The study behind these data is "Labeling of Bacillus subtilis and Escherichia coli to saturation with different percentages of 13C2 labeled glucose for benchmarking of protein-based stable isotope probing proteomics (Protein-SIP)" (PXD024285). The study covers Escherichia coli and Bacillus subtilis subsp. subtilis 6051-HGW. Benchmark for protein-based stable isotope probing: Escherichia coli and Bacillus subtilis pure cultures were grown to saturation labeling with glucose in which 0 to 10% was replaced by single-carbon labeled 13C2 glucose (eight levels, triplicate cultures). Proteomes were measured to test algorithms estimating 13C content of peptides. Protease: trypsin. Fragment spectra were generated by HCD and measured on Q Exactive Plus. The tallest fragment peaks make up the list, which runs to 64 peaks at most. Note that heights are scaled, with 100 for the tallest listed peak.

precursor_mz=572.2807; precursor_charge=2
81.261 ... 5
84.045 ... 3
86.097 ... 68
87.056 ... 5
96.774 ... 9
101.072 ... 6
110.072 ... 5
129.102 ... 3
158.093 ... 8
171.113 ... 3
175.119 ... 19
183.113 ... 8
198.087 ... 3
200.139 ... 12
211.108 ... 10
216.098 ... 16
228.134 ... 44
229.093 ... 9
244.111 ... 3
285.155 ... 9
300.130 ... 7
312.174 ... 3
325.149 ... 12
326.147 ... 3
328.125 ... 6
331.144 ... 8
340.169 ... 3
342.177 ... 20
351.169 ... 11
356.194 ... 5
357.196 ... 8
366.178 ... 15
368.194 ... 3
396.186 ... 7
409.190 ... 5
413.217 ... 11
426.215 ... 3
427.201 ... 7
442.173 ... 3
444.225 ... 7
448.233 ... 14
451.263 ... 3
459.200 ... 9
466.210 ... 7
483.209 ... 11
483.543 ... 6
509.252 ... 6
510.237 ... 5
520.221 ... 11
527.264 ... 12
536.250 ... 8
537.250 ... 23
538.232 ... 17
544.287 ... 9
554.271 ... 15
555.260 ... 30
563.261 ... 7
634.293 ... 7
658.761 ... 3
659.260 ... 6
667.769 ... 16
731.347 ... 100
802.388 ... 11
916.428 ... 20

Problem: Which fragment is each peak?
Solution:
m/z 175.119: y(1)
m/z 448.233: y(3)
m/z 563.261: y(4)
m/z 634.293: y(5)
m/z 731.347: y(6)
m/z 366.178: y(6)^2+
m/z 802.388: y(7)
m/z 916.428: y(8)
m/z 228.134: b(2)
m/z 342.177: b(3)
m/z 413.217: b(4)
m/z 158.093: y(1)-NH3
m/z 211.108: b(2)-NH3
m/z 325.149: b(3)-NH3
m/z 396.186: b(4)-NH3
m/z 200.139: a(2)
m/z 229.093: int(NN)
m/z 300.130: int(NNA)
m/z 86.097: imm L/I
m/z 87.056: imm N

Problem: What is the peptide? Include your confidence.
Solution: LNNAPADSWR, probability 99%

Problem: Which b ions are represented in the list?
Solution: b2, b3 and b4.

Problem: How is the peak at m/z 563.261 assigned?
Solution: mz=563.261; ion=y(4); description=the last 4 residues (DSWR), charge 1+

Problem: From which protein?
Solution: Protein YhgF (yhgF, P46837, Escherichia coli), residues 266 to 275.